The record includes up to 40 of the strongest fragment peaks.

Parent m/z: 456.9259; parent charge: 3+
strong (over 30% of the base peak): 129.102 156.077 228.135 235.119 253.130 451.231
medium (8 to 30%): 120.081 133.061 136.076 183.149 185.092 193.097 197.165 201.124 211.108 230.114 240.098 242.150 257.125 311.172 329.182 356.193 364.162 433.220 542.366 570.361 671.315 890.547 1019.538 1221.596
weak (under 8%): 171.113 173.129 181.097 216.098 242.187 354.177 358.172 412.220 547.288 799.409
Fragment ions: [(136.076, "immonium Y"), (156.077, "y1"), (235.119, "y2-H2O"), (242.187, "b2"), (253.130, "y2"), (311.172, "internal IQS-H2O"), (329.182, "internal IQS"), (354.177, "y3"), (433.220, "y4-H2O"), (451.231, "y4"), (542.366, "a5"), (570.361, "b5"), (671.315, "y6"), (799.409, "y7")]
Candidates, best first: {"KIQSIKGYPTPH": "99%"}
Mods: none | Formula: C63H101N17O17 | Calculated monoisotopic mass: 1367.7561 Da | Mass error: -0.2 ppm | Matched intensity: 49% | Species: Caenorhabditis elegans | Observed mass: 1367.756 Da | Peptide ends: one end was not made by the enzyme

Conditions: Sampled organism(s): Caenorhabditis elegans. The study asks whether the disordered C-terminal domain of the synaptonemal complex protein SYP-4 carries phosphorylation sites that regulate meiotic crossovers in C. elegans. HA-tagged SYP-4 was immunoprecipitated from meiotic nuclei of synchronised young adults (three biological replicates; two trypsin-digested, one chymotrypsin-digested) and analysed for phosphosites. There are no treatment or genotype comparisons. Sample conditions: strain: syp-4::ha(ie29); gfp::cosa-1(meIs8); genotype: HA-tagged SYP-4, GFP-tagged COSA-1; material: meiotic nuclei from germline; time: young adult (48 hours after L1); medium: peptone-enriched nematode growth medium with E. coli OP50; treatment: bait: anti-HA antibody (SYP-4::HA); extract: anti-HA immunoprecipitation, in-gel digestion. Proteolytic enzyme: chymotrypsin.